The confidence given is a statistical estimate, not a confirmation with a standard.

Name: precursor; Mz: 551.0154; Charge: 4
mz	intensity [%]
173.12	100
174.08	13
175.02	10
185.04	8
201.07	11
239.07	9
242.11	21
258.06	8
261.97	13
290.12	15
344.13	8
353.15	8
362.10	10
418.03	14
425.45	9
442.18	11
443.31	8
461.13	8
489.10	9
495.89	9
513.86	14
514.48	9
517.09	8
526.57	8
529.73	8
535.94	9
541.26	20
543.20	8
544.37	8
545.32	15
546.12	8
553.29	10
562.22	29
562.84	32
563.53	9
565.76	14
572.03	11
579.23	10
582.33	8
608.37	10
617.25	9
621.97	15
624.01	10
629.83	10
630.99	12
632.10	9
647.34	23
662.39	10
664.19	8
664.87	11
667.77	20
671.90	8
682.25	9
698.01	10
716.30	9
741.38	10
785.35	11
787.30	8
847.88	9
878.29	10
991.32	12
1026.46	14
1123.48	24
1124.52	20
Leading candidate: SLC(+57.02)EQVSHHPPAAAHHAESK(+8.01)
Confidence: 0.99
Chemical formula: C86[13C]6H141N29[15N]2O30S
Error: +0.1 ppm
Bonds covered: 9 of 19
Protein match: Oxysterol-binding protein 1 (OSBP, P22059)
Measured neutral mass: 2200.032 Da
Ions assigned: {"a2": 173.12, "b2": 201.07, "y2": 242.11, "y5^2": 290.12, "y3-H2O": 353.15, "y4": 442.18, "y10^2": 513.86, "y11^2 or y5-NH3": 562.22, "y5": 579.23, "y12^2": 630.99, "y6": 716.30, "y7": 787.30, "y10": 1026.46, "y11": 1123.48, "y11 iso1": 1124.52}

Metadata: Origin (species): Homo sapiens. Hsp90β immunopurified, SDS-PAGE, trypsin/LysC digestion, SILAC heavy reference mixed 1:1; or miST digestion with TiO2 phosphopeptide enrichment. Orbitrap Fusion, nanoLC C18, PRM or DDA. MS used: Orbitrap Fusion. MS2 resolution: low (0.5 m/z tolerance).